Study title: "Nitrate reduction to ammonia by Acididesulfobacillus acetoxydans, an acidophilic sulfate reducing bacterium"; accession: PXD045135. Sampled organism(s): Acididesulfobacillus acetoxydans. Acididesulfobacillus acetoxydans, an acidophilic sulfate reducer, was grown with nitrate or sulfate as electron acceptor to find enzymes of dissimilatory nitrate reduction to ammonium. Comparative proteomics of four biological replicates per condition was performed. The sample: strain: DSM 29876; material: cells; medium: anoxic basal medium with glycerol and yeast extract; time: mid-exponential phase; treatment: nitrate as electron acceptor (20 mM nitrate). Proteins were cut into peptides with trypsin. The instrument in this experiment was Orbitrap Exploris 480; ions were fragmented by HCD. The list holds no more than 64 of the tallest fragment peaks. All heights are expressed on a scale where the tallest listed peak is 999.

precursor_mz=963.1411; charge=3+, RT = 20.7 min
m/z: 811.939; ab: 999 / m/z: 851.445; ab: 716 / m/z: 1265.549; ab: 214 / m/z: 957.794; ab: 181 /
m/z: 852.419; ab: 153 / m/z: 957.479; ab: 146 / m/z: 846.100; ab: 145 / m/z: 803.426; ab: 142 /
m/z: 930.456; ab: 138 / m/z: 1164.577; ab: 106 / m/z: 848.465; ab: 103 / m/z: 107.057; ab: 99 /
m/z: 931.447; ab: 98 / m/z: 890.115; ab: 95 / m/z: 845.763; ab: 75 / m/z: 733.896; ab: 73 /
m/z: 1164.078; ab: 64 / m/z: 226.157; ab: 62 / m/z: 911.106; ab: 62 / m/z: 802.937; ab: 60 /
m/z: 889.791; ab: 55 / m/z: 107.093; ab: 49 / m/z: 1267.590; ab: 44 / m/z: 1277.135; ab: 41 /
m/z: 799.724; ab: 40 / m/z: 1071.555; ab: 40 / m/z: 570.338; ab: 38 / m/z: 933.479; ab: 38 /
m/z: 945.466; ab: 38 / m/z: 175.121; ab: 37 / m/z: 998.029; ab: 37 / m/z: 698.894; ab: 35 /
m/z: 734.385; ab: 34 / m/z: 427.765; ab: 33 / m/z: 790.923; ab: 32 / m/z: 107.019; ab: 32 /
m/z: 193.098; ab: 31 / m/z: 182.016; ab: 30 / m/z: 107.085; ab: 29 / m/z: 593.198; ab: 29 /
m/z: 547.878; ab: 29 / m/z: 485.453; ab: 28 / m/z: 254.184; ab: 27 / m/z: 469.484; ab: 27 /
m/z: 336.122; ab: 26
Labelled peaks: 175.121 [y1]; 193.098 [a2]; 226.157 [int(PK)]; 336.122 [b3]; 427.765 [y7²⁺]; 570.338 [y9²⁺]; 698.894 [y11²⁺]; 802.937 [y13-H2O²⁺]; 803.426 [y13-NH3²⁺]; 811.939 [y13²⁺]; 933.479 [y16²⁺]; 957.479 [parent-NH3³⁺]; 1164.078 [y20²⁺]; 1164.577 [y20²⁺ 13C]; 1265.549 [b12]
Putative IDs:
1. GYDPKGEFQGADPEQEREPLREALR | 0.90
Error: +4.1 ppm
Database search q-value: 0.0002
Taxon: Acididesulfobacillus acetoxydans
Neutral mass: 2886.401 Da
Order taken from the database: G1-D3, P4-K5, G6-Q9, G10-D12, P13-E14, Q15-E16, R17-E18, P19-L24